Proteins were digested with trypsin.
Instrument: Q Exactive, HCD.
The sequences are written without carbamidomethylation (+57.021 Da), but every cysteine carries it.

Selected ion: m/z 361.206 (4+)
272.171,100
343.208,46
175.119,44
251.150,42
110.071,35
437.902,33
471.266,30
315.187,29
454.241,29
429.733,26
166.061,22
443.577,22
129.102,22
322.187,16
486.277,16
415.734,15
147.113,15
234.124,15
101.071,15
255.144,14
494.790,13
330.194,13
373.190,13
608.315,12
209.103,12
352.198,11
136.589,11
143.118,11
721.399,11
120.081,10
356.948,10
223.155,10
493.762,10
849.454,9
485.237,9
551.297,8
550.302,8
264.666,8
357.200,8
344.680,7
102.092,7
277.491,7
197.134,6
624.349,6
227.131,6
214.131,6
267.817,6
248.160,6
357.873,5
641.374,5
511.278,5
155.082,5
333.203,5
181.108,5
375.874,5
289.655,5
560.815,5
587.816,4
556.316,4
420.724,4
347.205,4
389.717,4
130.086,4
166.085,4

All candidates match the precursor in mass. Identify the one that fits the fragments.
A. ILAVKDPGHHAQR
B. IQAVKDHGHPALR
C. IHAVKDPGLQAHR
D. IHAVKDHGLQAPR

The answer is D, IHAVKDHGLQAPR. b and y ions matched: 4 for A, 4 for B, 8 for C and 16 for D.

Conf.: 99%
Identified fragments:
- 101.071: imm(Q)
- 110.071: imm(H)
- 136.589: y2(2+)
- 175.119: y1
- 181.108: int HA-28
- 209.103: int HA
- 223.155: a2
- 251.150: b2
- 255.144: y2-17
- 267.817: b7(3+)
- 272.171: y2
- 322.187: b3
- 343.208: y3
- 356.948: precursor-17(4+)
- 357.200: precursor-17(4+) M+1
- 389.717: y7(2+)
- 420.724: b8-18(2+)
- 429.733: b8(2+)
- 443.577: y12(3+)
- 454.241: y4-17
- 471.266: y4
- 486.277: b9(2+)
- 511.278: y9(2+)
- 550.302: b10(2+)
- 560.815: y10(2+)
- 587.816: y11-17(2+)
- 624.349: y6-17
- 641.374: y6
- 721.399: precursor(2+)